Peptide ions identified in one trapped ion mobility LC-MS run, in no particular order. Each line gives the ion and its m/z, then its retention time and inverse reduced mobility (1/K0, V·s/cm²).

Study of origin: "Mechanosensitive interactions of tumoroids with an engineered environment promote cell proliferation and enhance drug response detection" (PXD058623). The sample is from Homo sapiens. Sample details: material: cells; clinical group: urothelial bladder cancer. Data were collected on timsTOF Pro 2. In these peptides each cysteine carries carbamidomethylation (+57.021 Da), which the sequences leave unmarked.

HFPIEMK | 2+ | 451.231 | 16.2 min | 0.820
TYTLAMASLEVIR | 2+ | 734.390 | 36.0 min | 1.050
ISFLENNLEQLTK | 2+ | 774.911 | 34.8 min | 0.999
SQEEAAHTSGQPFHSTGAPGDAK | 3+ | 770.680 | 6.4 min | 0.899
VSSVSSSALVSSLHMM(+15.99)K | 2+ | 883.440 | 23.6 min | 1.174
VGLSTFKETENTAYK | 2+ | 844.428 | 17.5 min | 1.100
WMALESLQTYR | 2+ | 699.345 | 32.7 min | 0.949
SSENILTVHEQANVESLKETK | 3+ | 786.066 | 19.1 min | 0.991
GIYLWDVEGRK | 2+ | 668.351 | 26.8 min | 0.947
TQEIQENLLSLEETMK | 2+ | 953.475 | 35.2 min | 1.126
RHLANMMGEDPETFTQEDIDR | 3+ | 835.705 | 22.4 min | 0.918
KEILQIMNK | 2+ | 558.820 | 17.8 min | 0.849
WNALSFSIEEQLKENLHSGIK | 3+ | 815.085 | 34.9 min | 1.010
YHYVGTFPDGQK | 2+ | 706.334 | 13.8 min | 0.941
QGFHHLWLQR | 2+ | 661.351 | 17.8 min | 0.938
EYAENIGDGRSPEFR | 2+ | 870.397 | 15.1 min | 1.032
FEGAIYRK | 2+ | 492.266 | 8.1 min | 0.813
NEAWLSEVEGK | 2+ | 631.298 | 26.1 min | 0.898
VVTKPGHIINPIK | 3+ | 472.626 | 11.0 min | 0.855
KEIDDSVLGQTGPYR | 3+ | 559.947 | 18.6 min | 0.804
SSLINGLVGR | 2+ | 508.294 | 25.6 min | 0.811
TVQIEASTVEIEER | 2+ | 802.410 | 22.6 min | 1.043
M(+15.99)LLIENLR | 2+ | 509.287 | 26.2 min | 0.837
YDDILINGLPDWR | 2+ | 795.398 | 38.1 min | 1.002
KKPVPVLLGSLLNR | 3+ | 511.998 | 29.7 min | 0.762
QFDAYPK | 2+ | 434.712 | 10.6 min | 0.778
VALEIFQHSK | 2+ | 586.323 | 22.4 min | 0.904
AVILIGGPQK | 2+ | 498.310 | 21.4 min | 0.802
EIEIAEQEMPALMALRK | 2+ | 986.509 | 33.8 min | 1.176
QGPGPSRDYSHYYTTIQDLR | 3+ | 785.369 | 22.8 min | 0.956
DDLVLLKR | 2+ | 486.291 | 20.1 min | 0.817
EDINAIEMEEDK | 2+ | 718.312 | 19.4 min | 0.952
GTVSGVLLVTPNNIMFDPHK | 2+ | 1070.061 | 35.0 min | 1.215
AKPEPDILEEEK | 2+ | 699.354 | 13.2 min | 0.944
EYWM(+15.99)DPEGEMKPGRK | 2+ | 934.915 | 14.2 min | 1.053
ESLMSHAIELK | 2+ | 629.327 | 22.1 min | 0.932
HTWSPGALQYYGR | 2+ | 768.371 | 21.7 min | 0.990
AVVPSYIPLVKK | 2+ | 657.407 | 24.9 min | 0.958
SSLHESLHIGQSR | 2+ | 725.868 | 8.9 min | 0.995